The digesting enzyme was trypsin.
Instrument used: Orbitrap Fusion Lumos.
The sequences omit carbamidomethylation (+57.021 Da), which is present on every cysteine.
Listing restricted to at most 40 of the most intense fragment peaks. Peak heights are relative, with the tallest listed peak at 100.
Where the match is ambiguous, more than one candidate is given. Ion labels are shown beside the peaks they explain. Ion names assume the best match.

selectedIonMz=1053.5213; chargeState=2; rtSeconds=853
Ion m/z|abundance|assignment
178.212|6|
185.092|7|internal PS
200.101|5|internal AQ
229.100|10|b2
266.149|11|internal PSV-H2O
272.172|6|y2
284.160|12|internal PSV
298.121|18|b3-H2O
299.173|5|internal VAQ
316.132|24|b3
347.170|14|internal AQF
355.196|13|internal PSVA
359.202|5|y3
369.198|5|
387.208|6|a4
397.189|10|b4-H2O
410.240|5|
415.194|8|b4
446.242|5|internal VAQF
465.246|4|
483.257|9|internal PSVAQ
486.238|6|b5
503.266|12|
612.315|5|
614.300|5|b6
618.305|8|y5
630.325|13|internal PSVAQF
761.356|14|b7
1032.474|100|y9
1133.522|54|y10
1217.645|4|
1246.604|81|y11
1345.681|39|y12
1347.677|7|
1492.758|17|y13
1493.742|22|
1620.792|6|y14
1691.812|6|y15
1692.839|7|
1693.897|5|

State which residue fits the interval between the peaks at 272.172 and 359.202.
The match is serine (S): gap 87.030, residue mass 87.032.

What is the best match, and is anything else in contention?
MPSVAQFVLTPSTEVCSPR (0.99)

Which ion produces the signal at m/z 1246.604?
The m/z 1246.604 peak is y11, meaning the last 11 residues (LTPSTEVCSPR), charge 1+.